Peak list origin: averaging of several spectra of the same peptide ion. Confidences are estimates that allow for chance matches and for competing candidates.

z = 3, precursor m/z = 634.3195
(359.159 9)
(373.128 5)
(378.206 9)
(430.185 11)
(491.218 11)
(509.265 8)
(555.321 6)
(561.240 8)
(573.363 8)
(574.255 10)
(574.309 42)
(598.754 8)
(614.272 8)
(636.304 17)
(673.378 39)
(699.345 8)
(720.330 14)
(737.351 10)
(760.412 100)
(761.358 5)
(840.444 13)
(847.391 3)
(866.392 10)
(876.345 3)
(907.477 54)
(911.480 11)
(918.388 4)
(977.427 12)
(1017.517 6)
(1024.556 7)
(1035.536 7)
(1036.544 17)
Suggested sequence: VFNQFTEQFSVNELAK, 0.90
PTMs: none | Formula: C87H129N21O27 | Calculated mass: 1899.9367 Da | Matched intensity: 71% | Bonds covered: 7 of 15 | Order taken from the database: V1-F5, N12-K16
Explained peaks: internal SVNE 430.185 | internal NQFT 491.218 | y9-H2O 2+ 509.265 | y5 574.309 | b5 636.304 | y6 673.378 | b6-NH3 720.330 | b6 737.351 | y7 760.412 | b7 866.392 | y8 907.477 | b8-NH3 977.427 | y9-H2O 1017.517 | y9 1035.536

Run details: The specimen is from Zea mays. Fragmented using CID.